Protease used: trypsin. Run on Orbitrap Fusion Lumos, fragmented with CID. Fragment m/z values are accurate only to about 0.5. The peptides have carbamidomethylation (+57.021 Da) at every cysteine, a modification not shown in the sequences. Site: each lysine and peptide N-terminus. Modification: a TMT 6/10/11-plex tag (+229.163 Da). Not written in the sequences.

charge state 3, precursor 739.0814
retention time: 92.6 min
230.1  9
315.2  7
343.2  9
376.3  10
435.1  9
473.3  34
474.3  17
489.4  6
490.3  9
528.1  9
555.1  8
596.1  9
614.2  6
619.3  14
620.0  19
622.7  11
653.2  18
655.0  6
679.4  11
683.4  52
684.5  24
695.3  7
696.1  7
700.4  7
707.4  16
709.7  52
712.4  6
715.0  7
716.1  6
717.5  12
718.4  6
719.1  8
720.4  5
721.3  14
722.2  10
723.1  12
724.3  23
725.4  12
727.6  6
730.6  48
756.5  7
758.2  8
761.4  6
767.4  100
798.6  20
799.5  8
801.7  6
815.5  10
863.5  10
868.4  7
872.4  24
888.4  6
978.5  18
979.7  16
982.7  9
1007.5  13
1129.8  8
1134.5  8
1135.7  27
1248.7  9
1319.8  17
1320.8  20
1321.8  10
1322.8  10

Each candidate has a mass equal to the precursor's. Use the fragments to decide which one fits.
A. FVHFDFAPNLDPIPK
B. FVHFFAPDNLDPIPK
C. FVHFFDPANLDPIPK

B: FVHFFAPDNLDPIPK. Counting the matched b and y ions gives 11 for A, 15 for B and 12 for C.

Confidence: almost certain, 99%
Assigned peaks: b11++ 767.4 | y4+ 683.4 | b10++ 709.7 | y2+ 473.3 | b13++ 872.4 | y4+ isotope 684.5 | y5+ 798.6 | b9++ 653.2 | b6+ 978.5 | y9++ 619.3 | y1+ 376.3 | b12++ 815.5 | b8++ 596.1 | y5+ isotope 799.5 | b10-H2O++ 700.4 | y10++ 655.0